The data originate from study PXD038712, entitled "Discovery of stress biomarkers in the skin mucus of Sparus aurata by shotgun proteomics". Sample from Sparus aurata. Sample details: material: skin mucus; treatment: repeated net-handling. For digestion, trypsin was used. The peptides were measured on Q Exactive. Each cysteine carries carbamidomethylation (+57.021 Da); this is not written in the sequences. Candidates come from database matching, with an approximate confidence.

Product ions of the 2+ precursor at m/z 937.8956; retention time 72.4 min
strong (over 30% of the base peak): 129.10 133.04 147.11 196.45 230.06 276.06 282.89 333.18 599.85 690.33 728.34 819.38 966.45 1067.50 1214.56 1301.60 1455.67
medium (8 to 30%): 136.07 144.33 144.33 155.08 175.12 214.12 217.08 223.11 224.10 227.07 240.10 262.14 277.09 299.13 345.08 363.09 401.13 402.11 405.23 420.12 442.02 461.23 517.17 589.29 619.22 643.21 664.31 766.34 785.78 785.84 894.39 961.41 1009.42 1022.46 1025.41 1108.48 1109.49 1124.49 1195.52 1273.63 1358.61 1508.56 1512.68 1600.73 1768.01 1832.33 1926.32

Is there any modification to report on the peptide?
Nope.

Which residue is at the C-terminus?
Lysine (K)

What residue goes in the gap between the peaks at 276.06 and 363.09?
That is a gap of 87.03, so it matches serine (S) (residue mass 87.03).

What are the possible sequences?
1. CDSGPGSFTFETQQADK	almost certain, 99%

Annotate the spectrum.
y1: 147.11
y2: 262.14
y3: 333.18
y4: 461.23
y5: 589.29
y6: 690.33
y7: 819.38
y8: 966.45
y9: 1067.50
y10: 1214.56
y11: 1301.60
y12: 1358.61
y13: 1455.67
y13(2+): 728.34
y14: 1512.68
b2: 276.06
b3: 363.09
b4: 420.12
b5: 517.17
y1-18: 129.10
b3-18: 345.08
b4-18: 402.11
b7-18: 643.21
a1: 133.04
int(GP): 155.08
int(SGPG): 299.13

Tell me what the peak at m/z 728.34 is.
m/z 728.34 corresponds to y13(2+), i.e. the last 13 residues (PGSFTFETQQADK), charge 2+.

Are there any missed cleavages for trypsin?
The peptide contains none.

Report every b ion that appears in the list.
b2, b3, b4 and b5.